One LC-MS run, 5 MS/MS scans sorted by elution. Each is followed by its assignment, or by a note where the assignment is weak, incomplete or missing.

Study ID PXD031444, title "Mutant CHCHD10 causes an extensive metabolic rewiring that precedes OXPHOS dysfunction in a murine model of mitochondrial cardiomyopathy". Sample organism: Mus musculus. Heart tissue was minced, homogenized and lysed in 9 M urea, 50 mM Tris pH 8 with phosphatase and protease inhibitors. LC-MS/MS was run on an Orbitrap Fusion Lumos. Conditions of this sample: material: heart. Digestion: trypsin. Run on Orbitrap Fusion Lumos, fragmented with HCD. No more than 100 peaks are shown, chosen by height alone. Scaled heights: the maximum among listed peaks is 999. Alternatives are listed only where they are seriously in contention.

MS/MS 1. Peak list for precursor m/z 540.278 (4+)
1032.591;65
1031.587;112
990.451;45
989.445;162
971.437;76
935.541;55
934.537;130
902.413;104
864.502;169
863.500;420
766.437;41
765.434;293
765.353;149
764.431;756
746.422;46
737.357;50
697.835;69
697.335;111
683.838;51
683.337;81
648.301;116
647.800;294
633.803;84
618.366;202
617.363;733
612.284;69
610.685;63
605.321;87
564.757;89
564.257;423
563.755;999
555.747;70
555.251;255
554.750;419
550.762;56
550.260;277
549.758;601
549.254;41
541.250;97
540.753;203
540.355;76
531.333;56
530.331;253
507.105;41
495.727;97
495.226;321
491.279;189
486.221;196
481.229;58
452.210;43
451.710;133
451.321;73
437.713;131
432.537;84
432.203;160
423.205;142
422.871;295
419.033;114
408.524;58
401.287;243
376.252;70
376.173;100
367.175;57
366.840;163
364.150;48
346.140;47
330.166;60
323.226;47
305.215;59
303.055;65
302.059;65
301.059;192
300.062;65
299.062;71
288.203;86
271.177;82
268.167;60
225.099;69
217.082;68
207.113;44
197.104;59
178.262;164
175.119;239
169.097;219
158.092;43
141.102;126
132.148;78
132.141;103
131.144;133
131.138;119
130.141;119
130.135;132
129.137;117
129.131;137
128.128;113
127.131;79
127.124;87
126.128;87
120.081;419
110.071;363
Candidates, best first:
1. [+304.2071]-ADNC[+57.0215]HSHPAVFSEILR picked at isotope +1, probability 99%
Formula: C87[13C]7H146N26[15N]2O28S | Intensity explained: 78% | Species: Mus musculus | Observed mass: 2157.083 Da (M+1 peak)
Annotation: 563.755 (b7²⁺); 764.431 (y6); 617.363 (y5); 564.257 (b7²⁺ 13C); 863.500 (y7); 120.081 (immonium F); 554.750 (b7-H2O²⁺); 110.071 (immonium H); 495.226 (b6²⁺); 647.800 (b9²⁺); 765.434 (y6 13C); 555.251 (b7-H2O²⁺ 13C); 530.331 (y4); 401.287 (y3); 175.119 (y1); 169.097 (int PA); 618.366 (y5 13C); 486.221 (b6-H2O²⁺); 491.279 (b2); 864.502 (y7 13C); 989.445 (b6); 432.203 (b9³⁺); 765.353 (b4); 129.131 (reporter ion); 451.710 (b5²⁺); 131.144 (reporter ion); 130.135 (reporter ion); 934.537 (y8); 141.102 (int PA-CO); 130.141 (reporter ion); 131.138 (reporter ion); 129.137 (reporter ion); 648.301 (b9²⁺ 13C); 128.128 (reporter ion); 1031.587 (y9); 697.335 (b10²⁺); 902.413 (b5); 132.141 (reporter ion); 376.173 (b7³⁺); 495.727 (b6²⁺ 13C); 564.757 (b7²⁺ 13C2); 605.321 (b3); 126.128 (reporter ion); 127.124 (reporter ion); 288.203 (y2); 432.537 (b9³⁺ 13C); 271.177 (y2-NH3); 127.131 (reporter ion); 132.148 (reporter ion); 971.437 (b6-H2O); 555.747 (b7-H2O²⁺ 13C2); 376.252 (b1); 612.284 (b8²⁺); 697.835 (b10²⁺ 13C); 225.099 (int HS); 217.082 (int SE); 1032.591 (y9 13C); 330.166 (int SEI); 268.167 (int PAV); 197.104 (int HS-CO); 305.215 (intact tag); 408.524 (b8³⁺); 531.333 (y4 13C); 935.541 (y8 13C); 737.357 (a4); 364.150 (int FSE); 346.140 (int FSE-H2O); 746.422 (y6-H2O); 990.451 (b6 13C); 158.092 (y1-NH3); 452.210 (b5²⁺ 13C); 766.437 (y6 13C2)

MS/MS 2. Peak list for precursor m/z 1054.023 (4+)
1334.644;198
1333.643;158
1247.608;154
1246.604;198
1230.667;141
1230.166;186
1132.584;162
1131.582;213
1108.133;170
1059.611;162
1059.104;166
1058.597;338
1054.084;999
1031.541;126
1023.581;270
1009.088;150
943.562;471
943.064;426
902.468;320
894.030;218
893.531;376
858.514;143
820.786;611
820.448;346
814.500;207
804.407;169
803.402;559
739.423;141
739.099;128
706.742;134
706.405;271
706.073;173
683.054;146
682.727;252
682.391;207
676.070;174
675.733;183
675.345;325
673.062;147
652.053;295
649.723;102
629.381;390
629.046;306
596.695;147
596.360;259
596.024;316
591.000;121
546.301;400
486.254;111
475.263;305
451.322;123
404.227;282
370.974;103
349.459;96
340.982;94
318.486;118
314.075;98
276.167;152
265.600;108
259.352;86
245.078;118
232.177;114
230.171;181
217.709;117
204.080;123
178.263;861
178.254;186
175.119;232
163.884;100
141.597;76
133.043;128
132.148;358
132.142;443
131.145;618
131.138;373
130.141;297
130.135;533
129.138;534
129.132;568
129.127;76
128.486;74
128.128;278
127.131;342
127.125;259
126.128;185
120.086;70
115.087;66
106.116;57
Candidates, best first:
1. [+304.2071]-K[+304.2071]K[+304.2071]EAEESAVC[+57.0215]AVEDMEC[+57.0215]SDTQVQEAAQTR picked at isotope +1, probability 99%
Formula: C154[13C]21H290N42[15N]6O64S3 | Intensity explained: 72% | Species: Mus musculus | Observed mass: 4212.063 Da (M+1 peak)
Annotation: 131.145 (reporter ion); 820.786 (b14³⁺ 13C); 129.132 (reporter ion); 803.402 (y7); 129.138 (reporter ion); 130.135 (reporter ion); 943.562 (b9²⁺ 13C); 132.142 (reporter ion); 943.064 (b9²⁺); 546.301 (y5); 629.381 (b9³⁺ 13C); 893.531 (b8²⁺); 131.138 (reporter ion); 132.148 (reporter ion); 820.448 (b14³⁺); 127.131 (reporter ion); 1058.597 (b11²⁺); 675.345 (y6); 902.468 (y8); 596.024 (b8³⁺); 629.046 (b9³⁺); 475.263 (y4); 130.141 (reporter ion); 404.227 (y3); 128.128 (reporter ion); 706.405 (b11³⁺ 13C); 127.125 (reporter ion); 596.360 (b8³⁺ 13C); 682.727 (b10³⁺ 13C); 175.119 (y1); 894.030 (b8²⁺ 13C); 1131.582 (y10); 682.391 (b10³⁺); 814.500 (b6²⁺); 1246.604 (y11); 1334.644 (y12 13C); 1230.166 (b14²⁺); 126.128 (reporter ion); 706.073 (b11³⁺); 1108.133 (b12²⁺); 804.407 (y7 13C); 1059.104 (b11²⁺ 13C); 1132.584 (y10 13C); 1059.611 (b11²⁺ 13C2); 1333.643 (y12); 1247.608 (y11 13C); 276.167 (y2); 596.695 (b8³⁺ 13C2); 1230.667 (b14²⁺ 13C); 706.742 (b11³⁺ 13C2); 133.043 (immonium C(cam)); 739.099 (b12³⁺); 245.078 (int ED); 129.127 (reporter ion)

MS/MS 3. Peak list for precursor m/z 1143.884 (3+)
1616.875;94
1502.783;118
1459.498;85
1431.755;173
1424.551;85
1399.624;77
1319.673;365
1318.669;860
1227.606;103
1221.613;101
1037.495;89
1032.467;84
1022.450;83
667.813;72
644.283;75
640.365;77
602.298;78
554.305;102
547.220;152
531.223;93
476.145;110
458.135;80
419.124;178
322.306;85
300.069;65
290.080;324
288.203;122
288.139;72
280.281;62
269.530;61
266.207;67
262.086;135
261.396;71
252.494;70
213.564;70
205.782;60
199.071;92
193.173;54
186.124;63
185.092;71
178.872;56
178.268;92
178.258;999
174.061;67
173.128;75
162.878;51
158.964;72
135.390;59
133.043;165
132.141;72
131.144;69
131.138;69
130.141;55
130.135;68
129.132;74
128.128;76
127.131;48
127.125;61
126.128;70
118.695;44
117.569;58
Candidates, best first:
1. C[+57.0215]EEGVTVTTPSMSGAGSYLALPALTNMHHELR, probability 90%
Formula: C145H233N41O49S3 | Intensity explained: 51% | Species: Mus musculus | Observed mass: 3428.630 Da
Annotation: 1318.669 (y11); 1319.673 (y11 13C); 290.080 (b2); 419.124 (b3); 1431.755 (y12); 133.043 (immonium C(cam)); 262.086 (a2); 288.203 (y2); 1502.783 (y13); 476.145 (b4); 554.305 (y4); 1221.613 (y10); 531.223 (int PSMSGA); 1037.495 (y8); 458.135 (b4-H2O); 128.128 (reporter ion); 129.132 (reporter ion); 132.141 (reporter ion); 185.092 (int PS); 126.128 (reporter ion); 131.144 (reporter ion); 131.138 (reporter ion); 130.135 (reporter ion); 127.125 (reporter ion); 130.141 (reporter ion); 127.131 (reporter ion)

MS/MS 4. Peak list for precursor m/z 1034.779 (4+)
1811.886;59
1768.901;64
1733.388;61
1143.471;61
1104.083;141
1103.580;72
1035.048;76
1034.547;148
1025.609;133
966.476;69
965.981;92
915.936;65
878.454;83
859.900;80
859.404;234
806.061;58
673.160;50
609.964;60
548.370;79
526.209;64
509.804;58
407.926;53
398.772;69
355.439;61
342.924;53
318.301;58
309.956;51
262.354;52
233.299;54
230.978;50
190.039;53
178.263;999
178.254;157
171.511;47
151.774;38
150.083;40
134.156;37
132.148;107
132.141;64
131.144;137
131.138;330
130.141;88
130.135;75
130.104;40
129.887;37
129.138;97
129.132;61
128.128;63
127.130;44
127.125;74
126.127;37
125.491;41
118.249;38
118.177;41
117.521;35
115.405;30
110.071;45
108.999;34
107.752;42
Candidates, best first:
1. [+304.2071]-EASTGQWQLC[+57.0215]HDLVPGPEC[+57.0215]VVDDLVPGK[+304.2071]TYR picked at isotope +1, probability 60%
2. another sequence or form, probability 40%
Observed mass: 4135.087 Da (M+1 peak)
Annotation: 131.138 (reporter ion); 859.404 (b12²⁺); 1104.083 (y17²⁺ 13C); 131.144 (reporter ion); 1025.609 (y6); 132.148 (reporter ion); 129.138 (reporter ion); 130.141 (reporter ion); 878.454 (b6); 859.900 (b12²⁺ 13C); 130.135 (reporter ion); 127.125 (reporter ion); 1103.580 (y17²⁺); 915.936 (b13²⁺); 132.141 (reporter ion); 128.128 (reporter ion); 129.132 (reporter ion); 110.071 (immonium H); 127.130 (reporter ion); 126.127 (reporter ion); 134.156 (reporter ion)

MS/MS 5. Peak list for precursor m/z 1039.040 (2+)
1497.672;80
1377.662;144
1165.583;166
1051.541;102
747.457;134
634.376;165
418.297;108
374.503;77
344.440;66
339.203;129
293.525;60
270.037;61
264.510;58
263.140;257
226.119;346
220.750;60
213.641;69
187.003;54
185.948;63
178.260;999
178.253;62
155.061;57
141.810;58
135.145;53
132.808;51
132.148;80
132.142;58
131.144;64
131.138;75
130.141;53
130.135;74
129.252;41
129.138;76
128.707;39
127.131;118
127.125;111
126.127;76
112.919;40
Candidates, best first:
1. [+304.2071]-ISELSGC[+57.0215]NPDPQIVPF, probability 90%
Formula: C86[13C]7H146N20[15N]2O29S | Intensity explained: 47% | Species: Mus musculus | Observed mass: 2076.065 Da | Cleavage: one end was not made by the enzyme
Annotation: 263.140 (y2); 1165.583 (b8); 634.376 (b3); 1377.662 (b10); 747.457 (b4); 339.203 (int PQI); 127.131 (reporter ion); 127.125 (reporter ion); 418.297 (b1); 1051.541 (b7); 132.148 (reporter ion); 129.138 (reporter ion); 126.127 (reporter ion); 131.138 (reporter ion); 130.135 (reporter ion); 131.144 (reporter ion); 132.142 (reporter ion); 135.145 (reporter ion); 130.141 (reporter ion)